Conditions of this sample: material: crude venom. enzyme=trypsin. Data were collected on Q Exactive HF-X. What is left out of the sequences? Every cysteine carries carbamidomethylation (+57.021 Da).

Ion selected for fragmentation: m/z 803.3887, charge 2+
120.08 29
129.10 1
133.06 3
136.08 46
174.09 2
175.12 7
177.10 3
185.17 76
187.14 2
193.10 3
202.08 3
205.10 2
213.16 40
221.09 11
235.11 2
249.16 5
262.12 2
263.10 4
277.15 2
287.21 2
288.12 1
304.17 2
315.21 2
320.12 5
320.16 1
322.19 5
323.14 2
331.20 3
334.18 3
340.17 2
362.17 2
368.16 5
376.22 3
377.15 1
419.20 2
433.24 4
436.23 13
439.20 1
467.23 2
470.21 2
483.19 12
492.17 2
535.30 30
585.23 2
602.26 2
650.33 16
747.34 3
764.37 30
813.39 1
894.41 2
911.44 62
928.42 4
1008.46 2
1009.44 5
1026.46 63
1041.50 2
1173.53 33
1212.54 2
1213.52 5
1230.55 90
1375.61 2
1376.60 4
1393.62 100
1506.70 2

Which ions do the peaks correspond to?
120.08: imm(F), 136.08: imm(Y), 175.12: y1, 177.10: internal GF-CO, 185.17: a2, 193.10: internal YG-CO, 205.10: internal GF, 213.16: b2, 221.09: internal YG, 235.11: internal FD-CO, 249.16: internal IY-CO, 262.12: internal FN, 263.10: internal FD, 277.15: internal IY, 320.12: internal GFD, 322.19: y2, 334.18: internal IYG, 368.16: internal YGF, 376.22: b3, 377.15: internal DFN, 419.20: y3-NH3, 433.24: b4, 436.23: y3, 483.19: internal YGFD, 492.17: internal DFND, 535.30: y4, 650.33: y5, 747.34: y6-NH3, 764.37: y6, 894.41: y7-NH3, 911.44: y7, 1008.46: y8-H2O, 1009.44: y8-NH3, 1026.46: y8, 1173.53: y9, 1212.54: y10-H2O, 1213.52: y10-NH3, 1230.55: y10, 1375.61: y11-H2O, 1376.60: y11-NH3, 1393.62: y11, 1506.70: y12

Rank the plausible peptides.
* VIYGFDFNDVNFR: almost certain, 99%